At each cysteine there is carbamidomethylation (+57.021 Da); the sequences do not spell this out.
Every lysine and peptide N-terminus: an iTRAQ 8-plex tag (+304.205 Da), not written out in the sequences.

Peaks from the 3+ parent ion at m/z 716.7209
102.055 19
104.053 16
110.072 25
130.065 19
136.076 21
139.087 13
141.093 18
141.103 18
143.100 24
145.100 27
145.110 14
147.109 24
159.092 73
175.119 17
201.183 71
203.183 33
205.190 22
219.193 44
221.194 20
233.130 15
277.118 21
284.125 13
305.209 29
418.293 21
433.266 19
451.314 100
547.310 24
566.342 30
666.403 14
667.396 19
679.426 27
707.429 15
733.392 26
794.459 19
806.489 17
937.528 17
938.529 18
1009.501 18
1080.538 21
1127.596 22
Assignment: QNWFEAFEILDK
Est. probability: 99%
Modified residues: only the fixed ones
Chemical formula: C87[13C]14H150N22[15N]2O27
Calculated monoisotopic mass: 2147.1513 Da
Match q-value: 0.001
Source protein: Probable serine carboxypeptidase CPVL (CPVL, Q9H3G5)
Organism: Homo sapiens
Precursor neutral mass: 2147.141 Da
Residues whose order the peaks leave open: F4-E5, F7-I9
Peak identities:
102.055 19 E immonium
104.053 16 none
110.072 25 none
130.065 19 none
136.076 21 none
139.087 13 none
141.093 18 none
141.103 18 none
143.100 24 none
145.100 27 none
145.110 14 none
147.109 24 none
159.092 73 W immonium
175.119 17 none
201.183 71 none
203.183 33 none
205.190 22 none
219.193 44 none
221.194 20 none
233.130 15 none
277.118 21 none
284.125 13 none
305.209 29 tag ion
418.293 21 none
433.266 19 b(1)
451.314 100 y(1)
547.310 24 b(2)
566.342 30 y(2)
666.403 14 none
667.396 19 none
679.426 27 y(3)
707.429 15 none
733.392 26 b(3)
794.459 19 none
806.489 17 none
937.528 17 none
938.529 18 none
1009.501 18 b(5)
1080.538 21 b(6)
1127.596 22 none

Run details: Source species: Homo sapiens. The sample: material: uterosacral ligament connective tissue. Proteolysis: trypsin. Instrument | Q Exactive.